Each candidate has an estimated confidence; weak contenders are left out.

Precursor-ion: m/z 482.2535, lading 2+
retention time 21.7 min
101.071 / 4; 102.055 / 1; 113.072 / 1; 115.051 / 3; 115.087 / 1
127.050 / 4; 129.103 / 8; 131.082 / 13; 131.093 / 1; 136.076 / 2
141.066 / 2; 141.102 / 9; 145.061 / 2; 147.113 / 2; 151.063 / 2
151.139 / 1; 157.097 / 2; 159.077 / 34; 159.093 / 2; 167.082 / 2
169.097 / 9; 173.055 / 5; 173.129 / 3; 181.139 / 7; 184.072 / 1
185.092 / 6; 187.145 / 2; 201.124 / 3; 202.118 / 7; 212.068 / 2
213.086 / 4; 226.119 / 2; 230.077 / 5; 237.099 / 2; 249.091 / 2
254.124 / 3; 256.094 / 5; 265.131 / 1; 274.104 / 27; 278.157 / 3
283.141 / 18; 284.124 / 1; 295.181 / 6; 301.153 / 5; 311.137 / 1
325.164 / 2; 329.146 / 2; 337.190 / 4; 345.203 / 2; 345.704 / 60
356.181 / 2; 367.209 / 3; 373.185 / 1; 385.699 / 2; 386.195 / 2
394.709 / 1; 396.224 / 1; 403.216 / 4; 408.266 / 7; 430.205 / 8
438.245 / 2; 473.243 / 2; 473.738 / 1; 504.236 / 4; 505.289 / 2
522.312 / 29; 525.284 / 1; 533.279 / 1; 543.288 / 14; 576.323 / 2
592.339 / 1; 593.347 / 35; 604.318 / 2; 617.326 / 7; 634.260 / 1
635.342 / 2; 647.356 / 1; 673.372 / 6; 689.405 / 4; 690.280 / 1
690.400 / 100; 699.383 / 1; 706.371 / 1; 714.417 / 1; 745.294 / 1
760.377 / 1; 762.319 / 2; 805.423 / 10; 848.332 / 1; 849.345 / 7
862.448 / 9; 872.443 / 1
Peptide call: TGDPANLNR(+6)
Confidence: confident, 99%
Mods: a heavy SILAC label on R9
Matched intensity: 72%
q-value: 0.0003
Interpreted peaks: 690.400 = y6 | 345.704 = y6++ | 593.347 = y5 | 159.077 = b2 | 522.312 = y4 | 274.104 = b3 | 283.141 = internal PAN | 131.082 = a2 | 805.423 = y7 | 169.097 = internal PA | 862.448 = y8 | 141.102 = internal PA-CO | 408.266 = y3 | 181.139 = y1 | 185.092 = internal DP-CO | 295.181 = y2 | 673.372 = y6-NH3 | 256.094 = b3-H2O | 173.055 = internal GD | 337.190 = y6-NH3++ | 403.216 = y7++ | 213.086 = internal DP | 278.157 = y2-NH3 | 141.066 = b2-H2O | 145.061 = internal GD-CO | 576.323 = y5-NH3 | 473.243 = precursor-H2O++ | 473.738 = precursor-NH3++ | 396.224 = internal PANL | 284.124 = internal DPA

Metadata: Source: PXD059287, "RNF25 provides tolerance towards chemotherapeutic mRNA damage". The sample was taken from Homo sapiens. Conditions of this sample: strain: HAP1; material: cells; dose: 5 µM; time: 4 hours; extract: diGly (ubiquitin remnant) peptide enrichment. Protein digestion was performed with trypsin. The spectra come from Q Exactive Plus, and fragmentation was by HCD.